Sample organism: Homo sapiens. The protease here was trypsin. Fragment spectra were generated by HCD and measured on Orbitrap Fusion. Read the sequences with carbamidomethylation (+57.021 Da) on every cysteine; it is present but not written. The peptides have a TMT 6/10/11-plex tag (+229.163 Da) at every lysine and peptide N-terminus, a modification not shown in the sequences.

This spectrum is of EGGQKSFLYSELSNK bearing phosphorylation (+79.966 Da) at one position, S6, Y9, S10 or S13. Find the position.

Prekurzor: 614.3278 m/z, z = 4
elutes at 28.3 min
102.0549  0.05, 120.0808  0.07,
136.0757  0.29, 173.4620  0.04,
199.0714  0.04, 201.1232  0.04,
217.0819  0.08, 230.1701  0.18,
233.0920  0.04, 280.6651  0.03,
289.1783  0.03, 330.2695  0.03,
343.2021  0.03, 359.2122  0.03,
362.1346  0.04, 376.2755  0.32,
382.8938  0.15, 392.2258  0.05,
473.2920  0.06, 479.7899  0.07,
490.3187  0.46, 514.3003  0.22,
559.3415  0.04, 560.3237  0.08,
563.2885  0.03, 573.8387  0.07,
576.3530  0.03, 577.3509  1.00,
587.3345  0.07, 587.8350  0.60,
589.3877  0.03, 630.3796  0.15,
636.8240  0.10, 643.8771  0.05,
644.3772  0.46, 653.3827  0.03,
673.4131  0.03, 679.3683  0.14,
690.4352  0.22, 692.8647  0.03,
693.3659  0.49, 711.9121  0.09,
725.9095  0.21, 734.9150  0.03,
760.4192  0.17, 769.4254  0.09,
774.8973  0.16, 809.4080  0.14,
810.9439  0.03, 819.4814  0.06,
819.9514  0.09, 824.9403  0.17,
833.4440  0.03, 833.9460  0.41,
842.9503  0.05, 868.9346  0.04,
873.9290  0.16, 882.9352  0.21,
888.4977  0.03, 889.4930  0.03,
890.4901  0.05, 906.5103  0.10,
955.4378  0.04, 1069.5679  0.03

Ion evidence (b7++ at 636.8240, b8++ at 693.3659 and y7 at 1069.5679) fits S6, not Y9. Modification at S6 explains b8++ at 693.3659, b9++ at 774.8973 and y6 at 906.5103; modification at S10 does not. y3 at 577.3509, y4 at 690.4352 and b8++ at 693.3659 can be matched with the modification on S6, but not with it on S13. The modification lies on S6, hence EGGQKS[Phospho]FLYSELSNK.

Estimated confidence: 98%
Ion assignments: 376.2755 y1, 490.3187 y2, 577.3509 y3, 289.1783 y3++, 690.4352 y4, 819.4814 y5, 906.5103 y6, 1069.5679 y7, 359.2122 b1, 479.7899 b5++, 563.2885 b6++, 636.8240 b7++, 693.3659 b8++, 774.8973 b9++, 882.9352 b11++, 473.2920 y2-NH3, 559.3415 y3-H2O, 560.3237 y3-NH3, 280.6651 y3-NH3++, 673.4131 y4-NH3, 888.4977 y6-H2O, 514.3003 b6-H3PO4++, 587.8350 b7-H3PO4++, 644.3772 b8-H3PO4++, 725.9095 b9-H3PO4++, 769.4254 b10-H3PO4++, 809.4080 b10-H2O++, 833.9460 b11-H3PO4++, 873.9290 b11-H2O++, 890.4901 b12-H3PO4++, 199.0714 internal-SE-H2O, 201.1232 internal-LS, 217.0819 internal-SE, 102.0549 immonium E, 120.0808 immonium F, 136.0757 immonium Y, 230.1701 tag ion, 889.4930 y6-H2O iso1